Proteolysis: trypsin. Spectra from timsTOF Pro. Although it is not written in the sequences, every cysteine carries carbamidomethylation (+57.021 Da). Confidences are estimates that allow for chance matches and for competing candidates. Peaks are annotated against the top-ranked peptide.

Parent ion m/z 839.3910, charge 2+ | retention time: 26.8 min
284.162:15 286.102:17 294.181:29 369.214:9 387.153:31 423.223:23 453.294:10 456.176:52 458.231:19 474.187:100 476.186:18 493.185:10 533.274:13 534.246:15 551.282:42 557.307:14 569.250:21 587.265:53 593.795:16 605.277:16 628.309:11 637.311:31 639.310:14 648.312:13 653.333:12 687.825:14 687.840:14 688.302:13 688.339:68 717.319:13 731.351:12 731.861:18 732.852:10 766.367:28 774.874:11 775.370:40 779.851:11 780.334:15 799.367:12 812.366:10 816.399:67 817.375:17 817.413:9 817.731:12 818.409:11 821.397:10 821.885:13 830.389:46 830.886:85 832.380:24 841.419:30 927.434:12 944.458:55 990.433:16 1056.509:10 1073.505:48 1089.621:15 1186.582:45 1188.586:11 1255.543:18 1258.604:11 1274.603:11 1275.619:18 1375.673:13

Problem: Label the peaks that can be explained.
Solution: [(294.181, "y2 +FK"), (423.223, "y3 +E"), (551.282, "y4 +Q"), (688.339, "y5 +H"), (816.399, "y6 +Q"), (944.458, "y7 +Q"), (1073.505, "y8 +E"), (1186.582, "y9 +I"), (593.795, "y9++"), (637.311, "y10++ +S"), (687.840, "y11++ +T"), (731.351, "y12++ +S"), (774.874, "y13++ +S"), (605.277, "b6"), (990.433, "b9 +EQQ"), (1255.543, "b11 +HQ"), (533.274, "y4-H2O"), (799.367, "y6-NH3"), (927.434, "y7-NH3"), (628.309, "y10-H2O++"), (286.102, "b3-H2O"), (387.153, "b4-H2O"), (474.187, "b5-H2O"), (587.265, "b6-H2O"), (830.389, "p-H2O++"), (830.886, "p-H2O++ M+1")]

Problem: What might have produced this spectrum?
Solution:
1. (ac)-SSSTSIEQQHQEFK	99%

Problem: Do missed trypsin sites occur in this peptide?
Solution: Missed cleavages: none.

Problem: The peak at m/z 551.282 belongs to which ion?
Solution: The signal at m/z 551.282 corresponds to y4, namely the last 4 residues (QEFK), charge 1+.

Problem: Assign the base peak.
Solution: The ion b5-H2O gives the peak at m/z 474.187; it corresponds to the first 5 residues (SSSTS), charge 1+ after loss of water.